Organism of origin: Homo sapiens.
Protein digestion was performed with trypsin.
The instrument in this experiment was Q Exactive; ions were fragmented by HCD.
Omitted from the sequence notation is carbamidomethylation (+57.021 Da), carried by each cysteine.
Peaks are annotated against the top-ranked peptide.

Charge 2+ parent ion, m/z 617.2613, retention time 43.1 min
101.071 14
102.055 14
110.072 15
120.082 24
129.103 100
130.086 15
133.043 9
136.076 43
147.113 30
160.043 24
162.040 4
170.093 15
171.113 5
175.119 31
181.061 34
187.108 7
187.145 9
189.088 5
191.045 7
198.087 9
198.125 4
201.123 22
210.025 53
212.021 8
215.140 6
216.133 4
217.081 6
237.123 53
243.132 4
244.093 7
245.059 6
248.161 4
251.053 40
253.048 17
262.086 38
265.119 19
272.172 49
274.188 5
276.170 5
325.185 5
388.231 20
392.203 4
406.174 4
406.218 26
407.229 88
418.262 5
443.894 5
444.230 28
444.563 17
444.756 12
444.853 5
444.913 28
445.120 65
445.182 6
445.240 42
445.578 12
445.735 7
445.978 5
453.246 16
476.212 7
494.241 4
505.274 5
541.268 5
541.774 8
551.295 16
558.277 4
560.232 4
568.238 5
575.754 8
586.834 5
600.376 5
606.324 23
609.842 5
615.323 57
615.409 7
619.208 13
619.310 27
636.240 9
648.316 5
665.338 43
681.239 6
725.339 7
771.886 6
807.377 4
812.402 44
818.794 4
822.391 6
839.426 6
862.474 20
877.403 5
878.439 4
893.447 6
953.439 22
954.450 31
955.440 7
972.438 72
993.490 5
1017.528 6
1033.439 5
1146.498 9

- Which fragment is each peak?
  120.08: immonium F; 133.04: immonium C(cam); 136.08: immonium Y; 175.12: y1; 198.09: b2-CH4SO; 245.06: b2-NH3; 262.09: b2; 274.19: y2; 388.23: y3; 551.30: y4; 648.32: y5-NH3; 665.34: y5; 812.40: y6; 972.44: y7

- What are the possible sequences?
  NM[Oxidation]CFNYNVR
Certainty: 99%

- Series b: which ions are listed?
  b2.

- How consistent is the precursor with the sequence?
  The calculated m/z equals 617.2606; accordingly, the error equals +1.1 ppm.

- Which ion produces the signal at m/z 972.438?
  That peak, m/z 972.438, is y7: the last 7 residues (CFNYNVR), charge 1+.